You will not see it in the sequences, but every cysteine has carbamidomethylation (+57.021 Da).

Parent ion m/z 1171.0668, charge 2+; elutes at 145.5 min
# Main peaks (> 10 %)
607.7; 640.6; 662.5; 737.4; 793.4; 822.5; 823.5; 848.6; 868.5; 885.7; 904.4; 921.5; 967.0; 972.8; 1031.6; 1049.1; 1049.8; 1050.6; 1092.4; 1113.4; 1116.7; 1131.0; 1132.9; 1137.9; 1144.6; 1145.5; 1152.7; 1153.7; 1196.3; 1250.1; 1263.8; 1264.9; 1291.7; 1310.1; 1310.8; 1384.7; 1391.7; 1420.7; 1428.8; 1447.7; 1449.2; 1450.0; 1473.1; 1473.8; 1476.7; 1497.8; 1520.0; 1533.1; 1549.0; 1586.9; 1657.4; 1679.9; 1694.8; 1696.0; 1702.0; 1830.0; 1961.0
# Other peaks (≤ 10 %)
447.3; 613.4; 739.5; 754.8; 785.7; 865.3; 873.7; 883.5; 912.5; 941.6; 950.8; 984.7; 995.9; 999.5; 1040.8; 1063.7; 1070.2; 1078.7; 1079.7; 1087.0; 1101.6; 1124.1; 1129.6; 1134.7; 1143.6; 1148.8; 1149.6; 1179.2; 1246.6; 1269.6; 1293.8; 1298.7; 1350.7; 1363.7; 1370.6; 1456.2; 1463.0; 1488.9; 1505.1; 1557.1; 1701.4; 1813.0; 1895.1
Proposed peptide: GPLLMQDIYFLEQMSQFDR[Label:13C(6)15N(4)] (99%)
Calculated monoisotopic mass: 2340.1158 Da
Mass error: +1.4 ppm
Backbone bonds with an ion: 11 of 18
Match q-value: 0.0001
Explained peaks: 447.3 is y3, 640.6 is b6, 662.5 is y5, 793.4 is y6, 868.5 is b8, 921.5 is y7, 1031.6 is b9, 1050.6 is y8, 1263.8 is a11, 1291.7 is b11, 1310.8 is y10, 1420.7 is b12, 1473.8 is y11, 1549.0 is b13, 1586.9 is y12, 1679.9 is b14, 1702.0 is y13, 1813.0 is y14-NH3, 1830.0 is y14, 1895.1 is b16, 1961.0 is y15

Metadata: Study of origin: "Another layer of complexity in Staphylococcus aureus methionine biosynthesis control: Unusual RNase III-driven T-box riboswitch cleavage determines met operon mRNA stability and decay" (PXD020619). The sample under study is from Staphylococcus aureus subsp. aureus str. Newman. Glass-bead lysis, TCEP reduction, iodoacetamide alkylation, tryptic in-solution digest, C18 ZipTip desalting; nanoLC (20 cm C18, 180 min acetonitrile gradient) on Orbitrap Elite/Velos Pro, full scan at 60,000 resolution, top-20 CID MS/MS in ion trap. Proteins were cut into peptides with trypsin. The spectra were recorded with CID fragmentation. Low-resolution MS/MS; allow 0.5 m/z on fragment masses.